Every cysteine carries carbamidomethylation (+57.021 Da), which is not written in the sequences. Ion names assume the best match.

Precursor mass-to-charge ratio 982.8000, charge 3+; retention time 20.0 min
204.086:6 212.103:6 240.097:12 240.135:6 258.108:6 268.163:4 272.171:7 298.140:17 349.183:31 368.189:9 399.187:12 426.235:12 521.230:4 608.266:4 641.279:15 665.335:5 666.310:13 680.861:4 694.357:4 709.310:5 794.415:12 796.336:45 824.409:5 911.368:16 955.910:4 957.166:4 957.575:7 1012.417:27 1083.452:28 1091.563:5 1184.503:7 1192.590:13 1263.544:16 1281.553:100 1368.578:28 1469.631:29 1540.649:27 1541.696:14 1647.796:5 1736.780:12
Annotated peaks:
ion	m/z
y3 +SSR	349.183
y5 +GD	521.230
y6 +S	608.266
y7 +T	709.310
y8 +S	796.336
y9 +D	911.368
y10 +T	1012.417
y11 +A	1083.452
y12 +T	1184.503
y13 +P	1281.553
y13^2	641.279
y14 +S	1368.578
y15 +T	1469.631
y18 +PVA	1736.780
b2 +QE	258.108
y13-H2O	1263.544
b2-H2O	240.097
b3-H2O	368.189
b6-NH3	666.310
b11-NH3	1192.590
b13-H2O^2	694.357
b16-NH3^2	824.409
int PVA	268.163
int PAE	298.140
int PAET	399.187
int EKPA	426.235
Peptide candidates:
1) QEKPAEKPAETPVATSPTATDSTSGDSSR picked at isotope +1 (90%)
Bonds covered: 14 of 28
Source protein: UV excision repair protein RAD23 homolog B (RAD23B, P54727)
Protein positions: 145-173
Order taken from the database: Q1-E2, K3-T11, P12-A14, G25-D26, S27-R29

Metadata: The material is from Homo sapiens. Cryosections lysed in urea/ammonium bicarbonate, reduced, alkylated, trypsin digested; SCX microspin fractionation with KCl step elution (0–500 mM), C18 desalting; nano-LC C18 50 cm 3 h gradient, Q Exactive top10 DDA HCD. The protease here was trypsin. Note that fragmentation was by HCD.